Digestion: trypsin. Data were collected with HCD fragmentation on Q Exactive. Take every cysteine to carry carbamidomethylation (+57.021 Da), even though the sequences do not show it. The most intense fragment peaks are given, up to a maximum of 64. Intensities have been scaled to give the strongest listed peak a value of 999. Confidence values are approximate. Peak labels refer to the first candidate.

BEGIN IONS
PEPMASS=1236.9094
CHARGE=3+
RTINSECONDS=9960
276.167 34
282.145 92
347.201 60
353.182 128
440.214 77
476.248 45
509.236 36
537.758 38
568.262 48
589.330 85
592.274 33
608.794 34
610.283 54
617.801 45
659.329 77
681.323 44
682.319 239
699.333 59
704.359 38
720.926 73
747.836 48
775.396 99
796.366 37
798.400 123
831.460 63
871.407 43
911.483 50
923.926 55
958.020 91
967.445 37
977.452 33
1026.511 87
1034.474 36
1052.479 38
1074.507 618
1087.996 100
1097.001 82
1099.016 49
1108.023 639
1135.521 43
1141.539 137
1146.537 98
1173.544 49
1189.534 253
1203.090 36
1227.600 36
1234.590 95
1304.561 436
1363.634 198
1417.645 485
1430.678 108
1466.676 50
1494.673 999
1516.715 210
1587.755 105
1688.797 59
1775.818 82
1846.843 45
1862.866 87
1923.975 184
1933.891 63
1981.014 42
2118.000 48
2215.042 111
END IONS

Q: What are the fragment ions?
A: {"276.167": "y2 +TR", "347.201": "y3 +A", "476.248": "y4 +E", "589.330": "y5 +L", "704.359": "y6 +D", "775.396": "y7 +A", "977.452": "y9 +SD", "1074.507": "y10 +P", "537.758": "y10 2+", "1189.534": "y11 +D", "1304.561": "y12 +D", "1417.645": "y13 +L", "1516.715": "y14 +V", "1587.755": "y15 +A", "1688.797": "y16 +T", "1862.866": "y18 +SS", "2118.000": "y21 +P(ox)AA", "2215.042": "y22 +P", "1108.023": "y22 2+", "1173.544": "y23 2+ +M", "659.329": "b5", "871.407": "b7 +PD", "1034.474": "b8 +Y", "1135.521": "b9 +T", "568.262": "b9 2+", "1234.590": "b10 +V", "617.801": "b10 2+", "1363.634": "b11 +E", "682.319": "b11 2+", "1494.673": "b12 +M", "747.836": "b12 2+", "796.366": "b13 2+ +P", "1775.818": "b15 +P(ox)A", "1846.843": "b16 +A", "923.926": "b16 2+", "1933.891": "b17 +S", "967.445": "b17 2+", "1097.001": "b20 2+ +STA", "1146.537": "b21 2+ +V", "1099.016": "y22-H2O 2+", "608.794": "b10-H2O 2+", "1430.678": "b12-CH4SO", "1052.479": "b19-H2O 2+", "1087.996": "b20-H2O 2+", "1466.676": "a12", "282.145": "internal PP(ox)A", "353.182": "internal PP(ox)AA", "440.214": "internal PP(ox)AAS"}

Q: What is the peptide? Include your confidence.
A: M(ox)QNLRPDYTVEMPP(ox)AASSTAVLDDPSDADLEATR - 0.95; else M(ox)QNLRPDYTVEMP(ox)PAASSTAVLDDPSDADLEATR - 0.05
Too few site-determining ions to place the modification firmly.

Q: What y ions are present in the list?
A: y2, y3, y4, y5, y6, y7, y9, y10, y11, y12, y13, y14, y15, y16, y18, y21, y22 and y23.

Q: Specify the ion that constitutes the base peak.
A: m/z 1494.673 = b12; the first 12 residues (MQNLRPDYTVEM), charge 1+.

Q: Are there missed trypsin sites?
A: No site was missed.

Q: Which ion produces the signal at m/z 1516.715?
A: Assignment for m/z 1516.715: y14, i.e. the last 14 residues (VLDDPSDADLEATR), charge 1+.